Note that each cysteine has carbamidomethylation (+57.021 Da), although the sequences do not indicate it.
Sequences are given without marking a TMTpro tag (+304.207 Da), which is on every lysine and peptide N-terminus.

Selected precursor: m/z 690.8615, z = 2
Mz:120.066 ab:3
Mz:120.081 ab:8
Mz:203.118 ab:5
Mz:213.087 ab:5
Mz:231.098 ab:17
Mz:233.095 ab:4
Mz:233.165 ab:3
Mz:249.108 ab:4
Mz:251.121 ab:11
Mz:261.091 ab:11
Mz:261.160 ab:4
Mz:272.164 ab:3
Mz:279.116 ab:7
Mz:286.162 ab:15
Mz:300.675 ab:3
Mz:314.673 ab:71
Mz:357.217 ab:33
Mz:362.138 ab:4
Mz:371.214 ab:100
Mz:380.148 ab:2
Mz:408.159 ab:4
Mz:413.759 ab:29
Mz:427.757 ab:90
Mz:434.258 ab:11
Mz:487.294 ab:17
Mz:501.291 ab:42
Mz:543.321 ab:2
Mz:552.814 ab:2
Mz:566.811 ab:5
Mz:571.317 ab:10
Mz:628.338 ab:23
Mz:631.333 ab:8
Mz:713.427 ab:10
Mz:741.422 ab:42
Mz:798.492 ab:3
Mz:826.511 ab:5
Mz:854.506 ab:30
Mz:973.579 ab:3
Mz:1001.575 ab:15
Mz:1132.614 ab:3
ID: EHGLIFMET
Certainty: confident
Chemical formula: C56[13C]7H98N12[15N]2O18S
Monoisotopic mass: 1379.7080 Da
Error: +0.3 ppm
Specificity: one end was not made by the enzyme
Residues whose order the peaks leave open: none
Fragment ions:
120.066  y1
120.081  imm(F)
231.098  y2-H2O
233.095  internal ME-CO
233.165  internal IF-CO
249.108  y2
251.121  internal FM-CO
261.091  internal ME
261.160  internal IF
279.116  internal FM
362.138  y3-H2O
371.214  b4++
380.148  y3
408.159  internal FME
427.757  b5++
434.258  b1
501.291  b6++
543.321  a2
566.811  b7++
571.317  b2
628.338  b3
631.333  b8++
713.427  a4
741.422  b4
826.511  a5
854.506  b5
973.579  a6
1001.575  b6
1132.614  b7

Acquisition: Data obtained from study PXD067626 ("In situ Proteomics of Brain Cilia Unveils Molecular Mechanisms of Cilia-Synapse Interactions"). Sample: Mus musculus. Sample conditions: extract: streptavidin-enriched biotinylated proteins; fraction: fraction 5. The proteins were cleaved with trypsin. Fragmentation by HCD.